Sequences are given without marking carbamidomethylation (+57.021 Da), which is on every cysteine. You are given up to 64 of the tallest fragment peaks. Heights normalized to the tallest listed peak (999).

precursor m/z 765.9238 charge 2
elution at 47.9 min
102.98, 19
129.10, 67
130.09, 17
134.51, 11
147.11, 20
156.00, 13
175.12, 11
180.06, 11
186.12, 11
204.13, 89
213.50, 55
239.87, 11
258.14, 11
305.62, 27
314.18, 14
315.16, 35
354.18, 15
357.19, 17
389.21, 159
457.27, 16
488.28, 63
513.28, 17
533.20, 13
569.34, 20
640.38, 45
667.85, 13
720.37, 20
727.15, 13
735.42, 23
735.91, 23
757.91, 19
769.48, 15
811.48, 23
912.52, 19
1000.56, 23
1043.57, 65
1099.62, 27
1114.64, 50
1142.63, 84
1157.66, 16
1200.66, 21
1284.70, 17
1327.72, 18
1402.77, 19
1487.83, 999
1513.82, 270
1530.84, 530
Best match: RAEVLAK[+43.0058]TMVGQGK
Chance of being right: 90%
Formula: C64H115N21O20S
Monoisotopic mass: 1529.8348 Da
Precursor error: -1.1 ppm
Explained intensity: 45%
Backbone bonds with an ion: 9 of 13
Protein match: Delta-1-pyrroline-5-carboxylate dehydrogenase, mitochondrial (Aldh4a1, Q8CHT0)
Taxon: Mus musculus
Measured neutral mass: 1529.833 Da
Stretches of unproven order: R1-E3, V4-L5, G11-Q12
Matched peaks: 1530.84 -> precursor+, 389.21 -> y4+, 204.13 -> y2+, 1142.63 -> b10+, 129.10 -> y1-H2O+, 1043.57 -> b9+, 488.28 -> y5+, 1114.64 -> a10+, 640.38 -> b6+, 315.16 -> y3-NH3+, 811.48 -> b7+, 147.11 -> y1+, 720.37 -> y7+, 569.34 -> b5+, 912.52 -> b8+, 1327.72 -> b12+, 357.19 -> b3+, 130.09 -> y1-NH3+, 513.28 -> b9-H2O++, 314.18 -> y3-H2O+, 186.12 -> y2-H2O+

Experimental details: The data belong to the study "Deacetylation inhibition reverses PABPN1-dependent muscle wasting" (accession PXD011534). Sampled organism(s): Mus musculus. Muscle protein reduced (DTT), alkylated (IAA), trypsin-digested; acetyl-lysine peptides enriched with PTMScan immunoaffinity beads, C18 cleanup; one-hour gradient on Q Exactive HF, technical duplicates. Conditions of this sample: genotype: PABPN1 knockdown (shRNA); extract: acetyl-lysine peptide enrichment. Protease: trypsin.